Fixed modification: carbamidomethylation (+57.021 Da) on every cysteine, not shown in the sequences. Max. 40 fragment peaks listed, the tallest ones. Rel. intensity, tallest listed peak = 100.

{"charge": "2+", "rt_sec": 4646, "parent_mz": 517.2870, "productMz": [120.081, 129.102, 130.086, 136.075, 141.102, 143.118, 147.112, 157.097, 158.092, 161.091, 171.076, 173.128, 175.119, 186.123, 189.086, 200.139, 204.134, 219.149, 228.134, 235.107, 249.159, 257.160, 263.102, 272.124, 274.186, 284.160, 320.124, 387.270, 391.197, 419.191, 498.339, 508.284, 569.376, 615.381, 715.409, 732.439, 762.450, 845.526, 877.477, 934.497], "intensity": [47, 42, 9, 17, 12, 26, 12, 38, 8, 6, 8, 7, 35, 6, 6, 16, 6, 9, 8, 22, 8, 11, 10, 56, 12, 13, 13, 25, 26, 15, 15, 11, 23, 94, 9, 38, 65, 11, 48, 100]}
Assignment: VGDFVELVR (confidence 99%)
Chemical formula: C47H76N12O14 | Monoisotopic mass: 1032.5604 Da | Error: -0.9 ppm | Matched intensity: 72% | Bonds covered: 7 of 8 | Species: Triticum aestivum | Observed mass: 1032.559 Da
Assignments:
120.081,Imm-F
129.102,a2+
157.097,b2+
158.092,y1-NH3+
175.119,y1+
235.107,DF-CO internal
257.160,y2-NH3+
263.102,DF internal
272.124,b3+
274.186,y2+
320.124,GDF internal
387.270,y3+
391.197,a4+
419.191,b4+
508.284,precursor-H2O++
615.381,y5+
762.450,y6+
877.477,y7+
934.497,y8+

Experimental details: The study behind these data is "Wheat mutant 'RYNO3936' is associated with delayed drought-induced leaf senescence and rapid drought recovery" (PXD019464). The sample analysed here came from Triticum aestivum. Wheat mutant RYNO3936 and its wild-type parent Tugela DN were subjected to water deficit stress and re-watering. Leaf proteomes were compared over time (day 0, 7, 14, 21) by iTRAQ LC-MS. Conditions of this sample: material: leaf. The protease used was trypsin. The data come from Orbitrap Fusion.